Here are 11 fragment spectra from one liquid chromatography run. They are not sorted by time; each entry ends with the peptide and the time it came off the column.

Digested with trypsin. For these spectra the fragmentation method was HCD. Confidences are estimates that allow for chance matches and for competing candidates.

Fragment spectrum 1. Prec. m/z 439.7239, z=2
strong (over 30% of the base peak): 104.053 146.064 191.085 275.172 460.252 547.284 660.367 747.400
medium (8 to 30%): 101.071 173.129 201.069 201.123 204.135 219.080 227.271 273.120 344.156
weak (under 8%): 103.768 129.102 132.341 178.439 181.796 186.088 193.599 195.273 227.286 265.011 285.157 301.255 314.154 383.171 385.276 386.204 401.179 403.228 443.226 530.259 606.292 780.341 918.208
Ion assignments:
- 204.14: y2 +GK
- 275.17: y3 +A
- 403.23: y4 +Q
- 460.25: y5 +G
- 547.28: y6 +S
- 660.37: y7 +I
- 747.40: y8 +S
- 219.08: b2 +MS
- 129.10: y1-H2O
- 386.20: y4-NH3
- 443.23: y5-NH3
- 530.26: y6-NH3
- 201.07: b2-H2O
- 314.15: b3-H2O
- 191.09: a2
- 173.13: int. SI-CO
- 186.09: int. GQ
- 201.12: int. SI
- 273.12: int. SGQ
- 344.16: int. SGQA
- 101.07: Q immonium
- 104.05: M immonium
Proposed peptide: MSISGQAGK, 0.99
RT (min): 8.5

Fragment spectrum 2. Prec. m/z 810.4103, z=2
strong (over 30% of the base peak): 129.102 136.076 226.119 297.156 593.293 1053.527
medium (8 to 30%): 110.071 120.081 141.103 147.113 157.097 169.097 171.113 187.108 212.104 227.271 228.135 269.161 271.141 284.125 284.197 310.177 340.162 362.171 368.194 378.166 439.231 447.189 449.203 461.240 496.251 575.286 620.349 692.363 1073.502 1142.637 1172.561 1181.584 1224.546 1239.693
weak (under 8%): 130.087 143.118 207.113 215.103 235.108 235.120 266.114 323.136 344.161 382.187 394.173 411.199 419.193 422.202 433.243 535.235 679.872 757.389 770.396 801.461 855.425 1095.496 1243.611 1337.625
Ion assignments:
- 147.11: y1 +K
- 310.18: y2 +Y
- 593.29: y5 +PGE
- 692.36: y6 +V
- 855.43: y7 +Y
- 1053.53: y9 +PT
- 157.10: b1 +(carb)-I
- 271.14: b2 +N
- 368.19: b3 +P
- 439.23: b4 +A
- 496.25: b5 +G
- 130.09: y1-NH3
- 575.29: y5-H2O
- 422.20: b4-NH3
- 129.10: a1
- 141.10: int. PA-CO
- 169.10: int. PA
- 212.10: int. NP
- 226.12: int. PAG
- 266.11: int. PGE-H2O
- 284.13: int. PGE
- 297.16: int. PAGA
- 340.16: int. NPAG
- 344.16: int. PTY-H2O
- 362.17: int. PTY
- 447.19: int. PGEY
- 461.24: int. PTYV
- 136.08: Y immonium
Proposed peptide: (carb)-INPAGAPTYVPGEYK, 0.90
RT (min): 48.8

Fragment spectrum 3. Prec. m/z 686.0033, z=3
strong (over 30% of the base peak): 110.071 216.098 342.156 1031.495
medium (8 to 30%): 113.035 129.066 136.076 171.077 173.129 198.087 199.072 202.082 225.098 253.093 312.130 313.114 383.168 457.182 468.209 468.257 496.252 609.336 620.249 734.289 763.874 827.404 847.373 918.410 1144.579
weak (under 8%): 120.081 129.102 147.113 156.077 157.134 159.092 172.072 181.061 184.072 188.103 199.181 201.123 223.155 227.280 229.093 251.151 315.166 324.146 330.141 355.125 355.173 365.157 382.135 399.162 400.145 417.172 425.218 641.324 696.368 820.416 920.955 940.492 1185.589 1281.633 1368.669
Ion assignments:
- 342.16: y2 +HW
- 457.18: y3 +D
- 229.09: y3++
- 620.25: y4 +Y
- 734.29: y5 +N
- 847.37: y6 +L
- 918.41: y7 +A
- 1031.50: y8 +L
- 1144.58: y9 +I
- 1281.63: y10 +H
- 641.32: y10++
- 1368.67: y11 +S
- 763.87: y13++ +AS
- 820.42: y14++ +I
- 920.96: y16++ +NS
- 216.10: b2 +TN
- 330.14: b3 +N
- 417.17: b4 +S
- 324.15: y2-H2O
- 198.09: b2-H2O
- 199.07: b2-NH3
- 312.13: b3-H2O
- 313.11: b3-NH3
- 399.16: b4-H2O
- 400.15: b4-NH3
- 188.10: a2
- 173.13: int. SI-CO
- 184.07: int. NS-H2O
- 201.12: int. SI
- 202.08: int. NS
- 223.16: int. HI-CO
- 225.10: int. SH
- 251.15: int. HI
- 253.09: int. DH
- 315.17: int. NSI
- 383.17: int. ASSH
- 425.22: int. SSHI
- 110.07: H immonium
- 136.08: Y immonium
- 159.09: W immonium
Proposed peptide: TNNSIASSHILALNYDHW, 0.99
RT (min): 51.7

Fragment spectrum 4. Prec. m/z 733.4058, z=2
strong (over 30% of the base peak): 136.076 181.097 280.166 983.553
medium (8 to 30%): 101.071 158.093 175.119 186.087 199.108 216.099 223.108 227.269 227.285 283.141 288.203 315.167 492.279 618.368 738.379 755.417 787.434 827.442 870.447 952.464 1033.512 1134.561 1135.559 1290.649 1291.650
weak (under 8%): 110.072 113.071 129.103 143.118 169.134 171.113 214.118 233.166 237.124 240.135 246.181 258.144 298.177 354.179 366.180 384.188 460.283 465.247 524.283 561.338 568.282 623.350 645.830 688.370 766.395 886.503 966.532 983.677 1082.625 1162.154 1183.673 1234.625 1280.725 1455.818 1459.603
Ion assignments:
- 246.18: y2 +VK
- 460.28: y4 +VD
- 688.37: y6 +NN
- 787.43: y7 +V
- 886.50: y8 +V
- 983.55: y9 +P
- 492.28: y9++
- 1082.63: y10 +V
- 1183.67: y11 +T
- 1280.73: y12 +P
- 186.09: b2 +NA
- 283.14: b3 +P
- 384.19: b4 +T
- 129.10: y1-H2O
- 966.53: y9-NH3
- 366.18: b4-H2O
- 465.25: b5-H2O
- 158.09: a2
- 280.17: int. PTV-H2O
- 298.18: int. PTV
- 524.28: int. PVVNN
- 623.35: int. PVVNNV
Proposed peptide: NAPTVPVVNNVDVK, 0.99
RT (min): 33.6

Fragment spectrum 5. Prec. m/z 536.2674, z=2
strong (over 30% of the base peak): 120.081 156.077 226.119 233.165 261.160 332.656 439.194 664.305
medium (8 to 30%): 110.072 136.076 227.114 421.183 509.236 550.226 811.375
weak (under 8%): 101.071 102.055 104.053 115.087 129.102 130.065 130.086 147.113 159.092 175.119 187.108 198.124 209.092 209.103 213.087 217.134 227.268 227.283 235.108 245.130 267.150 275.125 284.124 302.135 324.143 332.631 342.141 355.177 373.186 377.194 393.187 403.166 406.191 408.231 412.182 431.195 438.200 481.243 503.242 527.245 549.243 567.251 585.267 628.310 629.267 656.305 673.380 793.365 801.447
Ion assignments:
- 156.08: y1 +H
- 227.11: y2 +A
- 342.14: y3 +D
- 439.19: y4 +P
- 567.25: y5 +Q
- 664.31: y6 +P
- 332.66: y6++
- 811.38: y7 +F
- 406.19: y7++
- 261.16: b2 +LF
- 408.23: b3 +F
- 209.10: y2-H2O
- 421.18: y4-H2O
- 549.24: y5-H2O
- 550.23: y5-NH3
- 275.13: y5-H2O++
- 324.14: y6-NH3++
- 793.37: y7-H2O
- 233.17: a2
- 198.12: int. PQ-CO
- 213.09: int. PD
- 217.13: int. FP-CO
- 226.12: int. PQ
- 245.13: int. FP
- 284.12: int. PDA
- 373.19: int. FPQ
- 412.18: int. QPDA
- 438.20: int. PQPD
- 509.24: int. PQPDA
- 101.07: Q immonium
- 110.07: H immonium
- 120.08: F immonium
Proposed peptide: LFFPQPDAH, 0.99
RT (min): 40.2

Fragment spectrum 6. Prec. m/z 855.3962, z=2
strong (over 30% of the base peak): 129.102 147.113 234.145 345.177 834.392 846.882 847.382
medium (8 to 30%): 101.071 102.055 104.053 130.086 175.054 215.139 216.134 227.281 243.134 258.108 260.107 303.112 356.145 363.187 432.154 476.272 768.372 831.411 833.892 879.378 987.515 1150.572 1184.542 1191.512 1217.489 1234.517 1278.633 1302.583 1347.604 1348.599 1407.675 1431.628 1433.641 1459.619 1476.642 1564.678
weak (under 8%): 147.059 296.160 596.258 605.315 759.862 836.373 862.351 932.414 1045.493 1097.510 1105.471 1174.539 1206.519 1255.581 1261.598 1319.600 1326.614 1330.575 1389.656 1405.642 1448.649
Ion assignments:
- 147.11: y1 +K
- 234.15: y2 +S
- 363.19: y3 +E
- 476.27: y4 +I
- 605.32: y5 +E
- 831.41: y7 +PE
- 987.52: y8 +R
- 1150.57: y9 +Y
- 1278.63: y10 +Q
- 1407.68: y11 +E
- 768.37: y12++ +Q
- 175.05: b1 +(carb)-M
- 303.11: b2 +Q
- 432.15: b3 +E
- 879.38: b6 +QYR
- 1105.47: b8 +PE
- 1234.52: b9 +E
- 1347.60: b10 +I
- 1476.64: b11 +E
- 129.10: y1-H2O
- 130.09: y1-NH3
- 216.13: y2-H2O
- 345.18: y3-H2O
- 1261.60: y10-NH3
- 1389.66: y11-H2O
- 759.86: y12-NH3++
- 862.35: b6-NH3
- 1217.49: b9-NH3
- 1330.58: b10-NH3
- 1459.62: b11-NH3
- 147.06: a1
- 1206.52: a9
- 1319.60: a10
- 1448.65: a11
- 846.88: precursor-NH3++
- 215.14: int. EI-CO
- 243.13: int. EI
- 258.11: int. QE
- 356.15: int. PEE
- 101.07: Q immonium
- 102.06: E immonium
- 104.05: M immonium
- 847.38: precursor-NH3++ M+1
- 1348.60: b10 M+1
Proposed peptide: (carb)-MQEQYRPEEIESK, 0.90
RT (min): 27.4

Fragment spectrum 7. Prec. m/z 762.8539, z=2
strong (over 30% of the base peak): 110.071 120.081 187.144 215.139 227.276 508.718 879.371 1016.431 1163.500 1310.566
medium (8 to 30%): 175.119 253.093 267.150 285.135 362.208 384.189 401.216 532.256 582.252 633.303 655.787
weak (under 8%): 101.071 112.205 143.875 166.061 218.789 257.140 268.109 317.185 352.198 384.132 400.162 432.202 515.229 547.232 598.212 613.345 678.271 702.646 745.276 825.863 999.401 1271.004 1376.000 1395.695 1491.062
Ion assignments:
- 175.12: y1 +R
- 401.22: y3 +PE
- 532.26: y4 +M
- 633.30: y5 +T
- 879.37: y7 +DM
- 1016.43: y8 +H
- 508.72: y8++
- 1163.50: y9 +F
- 582.25: y9++
- 1310.57: y10 +F
- 655.79: y10++
- 215.14: b2 +TI
- 362.21: b3 +F
- 384.19: y3-NH3
- 515.23: y4-NH3
- 999.40: y8-NH3
- 187.14: a2
- 253.09: int. HD
- 257.14: int. FH-CO
- 285.14: int. FH
- 384.13: int. HDM
- 400.16: int. FHD
- 432.20: int. FFH
- 547.23: int. FFHD
- 110.07: H immonium
- 120.08: F immonium
Proposed peptide: TIFFHDMTMPER, 0.99
RT (min): 40.8

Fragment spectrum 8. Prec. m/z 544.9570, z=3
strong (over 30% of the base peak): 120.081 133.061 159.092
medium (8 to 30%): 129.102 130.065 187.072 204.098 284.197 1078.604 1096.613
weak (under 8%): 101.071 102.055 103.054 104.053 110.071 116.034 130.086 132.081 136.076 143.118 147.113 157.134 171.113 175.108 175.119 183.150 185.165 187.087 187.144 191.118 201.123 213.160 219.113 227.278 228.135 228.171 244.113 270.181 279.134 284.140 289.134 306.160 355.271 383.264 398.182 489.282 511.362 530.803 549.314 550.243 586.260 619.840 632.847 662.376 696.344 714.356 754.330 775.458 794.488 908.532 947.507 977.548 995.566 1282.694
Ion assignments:
- 133.06: y1 +N
- 204.10: y2 +A
- 171.11: b2 +LG
- 284.20: b3 +I
- 383.26: b4 +V
- 511.36: b5 +K
- 794.49: b7 +PW
- 908.53: b8 +N
- 995.57: b9 +S
- 1096.61: b10 +T
- 1282.69: b11 +W
- 116.03: y1-NH3
- 187.07: y2-NH3
- 977.55: b9-H2O
- 489.28: b9-H2O++
- 1078.60: b10-H2O
- 632.85: b11-H2O++
- 143.12: a2
- 355.27: a4
- 185.17: int. IV-CO
- 191.12: int. FA-CO
- 213.16: int. IV
- 219.11: int. FA
- 228.17: int. VK
- 270.18: int. GIV
- 284.14: int. PW
- 398.18: int. PWN
- 586.26: int. PWNST
- 120.08: F immonium
- 159.09: W immonium
Proposed peptide: LGIVKPWNSTWFAN, 0.99
RT (min): 64.1

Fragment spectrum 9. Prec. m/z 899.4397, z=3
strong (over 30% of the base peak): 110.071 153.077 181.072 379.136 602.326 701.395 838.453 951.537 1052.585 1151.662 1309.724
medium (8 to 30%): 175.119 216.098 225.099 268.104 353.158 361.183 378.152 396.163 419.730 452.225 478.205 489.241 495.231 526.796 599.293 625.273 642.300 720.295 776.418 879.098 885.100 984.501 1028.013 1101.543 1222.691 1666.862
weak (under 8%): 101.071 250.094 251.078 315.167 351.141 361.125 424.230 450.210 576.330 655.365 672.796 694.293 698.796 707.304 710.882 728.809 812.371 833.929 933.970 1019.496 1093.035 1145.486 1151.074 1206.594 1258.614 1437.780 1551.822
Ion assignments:
- 175.12: y1 +R
- 361.18: y3 +GE
- 489.24: y4 +Q
- 602.33: y5 +L
- 701.40: y6 +V
- 838.45: y7 +H
- 419.73: y7++
- 951.54: y8 +I
- 1052.59: y9 +T
- 526.80: y9++
- 1151.66: y10 +V
- 576.33: y10++
- 1222.69: y11 +A
- 1309.72: y12 +S
- 655.37: y12++
- 1437.78: y13 +Q
- 1551.82: y14 +N
- 776.42: y14++
- 1666.86: y15 +D
- 833.93: y15++
- 933.97: y17++ +AE
- 984.50: y18++ +T
- 1028.01: y19++ +S
- 1101.54: y20++ +F
- 1151.07: y21++ +V
- 1258.61: y23++ +SQ
- 181.07: b1 +(carb)-H
- 268.10: b2 +S
- 396.16: b3 +Q
- 495.23: b4 +V
- 642.30: b5 +F
- 1145.49: b10
- 694.29: b12++ +NQ
- 710.88: y13-NH3++
- 1019.50: y19-NH3++
- 1093.04: y20-NH3++
- 1206.59: y22-NH3++
- 250.09: b2-H2O
- 378.15: b3-H2O
- 379.14: b3-NH3
- 478.21: b4-NH3
- 625.27: b5-NH3
- 812.37: b7-H2O
- 728.81: b13-H2O++
- 153.08: a1
- 216.10: int. SQ
- 315.17: int. SQV
- 101.07: Q immonium
- 110.07: H immonium
Proposed peptide: (carb)-HSQVFSTAEDNQSAVTIHVLQGER, 0.90
RT (min): 44.0

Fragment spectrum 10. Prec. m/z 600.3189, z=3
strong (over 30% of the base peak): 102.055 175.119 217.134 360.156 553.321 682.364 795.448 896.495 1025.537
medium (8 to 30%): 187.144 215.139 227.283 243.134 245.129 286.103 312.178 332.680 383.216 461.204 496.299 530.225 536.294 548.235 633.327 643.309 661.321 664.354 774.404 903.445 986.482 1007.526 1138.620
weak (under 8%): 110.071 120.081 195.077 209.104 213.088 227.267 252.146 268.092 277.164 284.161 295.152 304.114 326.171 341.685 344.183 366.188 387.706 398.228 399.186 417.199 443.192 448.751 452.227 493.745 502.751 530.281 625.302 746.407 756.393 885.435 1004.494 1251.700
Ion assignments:
- 175.12: y1 +R
- 312.18: y2 +H
- 383.22: y3 +A
- 496.30: y4 +L
- 553.32: y5 +G
- 277.16: y5++
- 682.36: y6 +E
- 341.69: y6++
- 795.45: y7 +L
- 398.23: y7++
- 896.50: y8 +T
- 448.75: y8++
- 1025.54: y9 +E
- 1138.62: y10 +L
- 1251.70: y11 +L
- 245.13: b2 +PF
- 360.16: b3 +D
- 461.20: b4 +T
- 548.24: b5 +S
- 661.32: b6 +L
- 774.40: b7 +L
- 903.45: b8 +E
- 1004.49: b9 +T
- 295.15: y2-NH3
- 366.19: y3-NH3
- 536.29: y5-NH3
- 664.35: y6-H2O
- 332.68: y6-H2O++
- 1007.53: y9-H2O
- 443.19: b4-H2O
- 530.23: b5-H2O
- 643.31: b6-H2O
- 756.39: b7-H2O
- 885.44: b8-H2O
- 986.48: b9-H2O
- 217.13: a2
- 633.33: a6
- 746.41: a7
- 187.14: int. TL-CO
- 209.10: int. AH
- 215.14: int. TL
- 243.13: int. LE
- 286.10: int. DTS-H2O
- 304.11: int. DTS
- 326.17: int. LET-H2O
- 344.18: int. LET
- 417.20: int. DTSL
- 102.06: E immonium
- 110.07: H immonium
- 120.08: F immonium
Proposed peptide: PFDTSLLETLEGLAHR, 0.99
RT (min): 76.2

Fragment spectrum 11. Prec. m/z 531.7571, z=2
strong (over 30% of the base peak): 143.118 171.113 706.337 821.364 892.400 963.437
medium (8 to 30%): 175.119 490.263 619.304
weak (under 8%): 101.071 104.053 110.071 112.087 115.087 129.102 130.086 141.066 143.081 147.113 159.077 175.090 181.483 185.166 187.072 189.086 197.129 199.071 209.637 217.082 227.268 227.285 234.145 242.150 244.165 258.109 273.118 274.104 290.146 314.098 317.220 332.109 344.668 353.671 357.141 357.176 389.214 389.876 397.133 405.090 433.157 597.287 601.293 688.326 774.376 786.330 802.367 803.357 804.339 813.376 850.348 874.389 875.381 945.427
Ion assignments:
- 175.12: y1 +R
- 290.15: y2 +D
- 389.21: y3 +V
- 490.26: y4 +T
- 619.30: y5 +E
- 706.34: y6 +S
- 353.67: y6++
- 821.36: y7 +D
- 892.40: y8 +A
- 963.44: y9 +A
- 171.11: b2 +VA
- 242.15: b3 +A
- 357.18: b4 +D
- 273.12: y2-NH3
- 601.29: y5-H2O
- 688.33: y6-H2O
- 344.67: y6-H2O++
- 803.36: y7-H2O
- 804.34: y7-NH3
- 874.39: y8-H2O
- 875.38: y8-NH3
- 945.43: y9-H2O
- 143.12: a2
- 115.09: int. AA-CO
- 143.08: int. AA
- 159.08: int. AD-CO
- 187.07: int. AD
- 189.09: int. SE-CO
- 199.07: int. SE-H2O
- 217.08: int. SE
- 258.11: int. AAD
- 274.10: int. ADS
- 314.10: int. DSE-H2O
- 332.11: int. DSE
- 433.16: int. DSET
- 112.09: R-NH3 immonium
Proposed peptide: VAADSETVDR, 0.99
RT (min): 7.7